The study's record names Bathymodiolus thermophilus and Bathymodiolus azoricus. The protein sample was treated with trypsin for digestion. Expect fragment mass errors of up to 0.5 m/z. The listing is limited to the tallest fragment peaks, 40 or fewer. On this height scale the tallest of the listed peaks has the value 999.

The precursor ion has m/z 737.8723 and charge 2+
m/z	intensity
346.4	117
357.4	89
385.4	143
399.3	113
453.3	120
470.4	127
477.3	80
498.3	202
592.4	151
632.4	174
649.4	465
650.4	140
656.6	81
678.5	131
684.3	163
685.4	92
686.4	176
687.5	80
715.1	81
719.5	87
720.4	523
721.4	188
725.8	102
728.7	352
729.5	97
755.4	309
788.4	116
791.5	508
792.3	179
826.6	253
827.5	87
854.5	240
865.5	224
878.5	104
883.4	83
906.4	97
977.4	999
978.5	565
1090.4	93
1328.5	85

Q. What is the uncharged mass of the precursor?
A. In daltons, 1473.730, from (m/z − 1.00728) × 2.

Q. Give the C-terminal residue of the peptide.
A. Lysine, i.e. K.

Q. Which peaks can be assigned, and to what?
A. y3 (346.4), a4 (357.4), b4 (385.4), a5 (470.4), y4 (477.3), b5 (498.3), y5 (592.4), y6-NH3 (632.4), y6 (649.4), y6 iso1 (650.4), a6 (656.6), b6 (684.3), b6 iso1 (685.4), y7 (720.4), y7 iso1 (721.4), precursor-H2O(2+) (728.7), b7 (755.4), y8 (791.5), y8 iso1 (792.3), b8 (826.6), b8 iso1 (827.5), b9-H2O (865.5), b9 (883.4), y9 (977.4), y9 iso1 (978.5), y10 (1090.4), b13 (1328.5)

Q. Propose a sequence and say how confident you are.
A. VGDLIWAAGDMQAK - 99%

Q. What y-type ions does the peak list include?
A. y3, y4, y5, y6, y7, y8, y9 and y10.

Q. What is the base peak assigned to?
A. That's y9 at m/z 977.4, in other words the last 9 residues (WAAGDMQAK), charge 1+.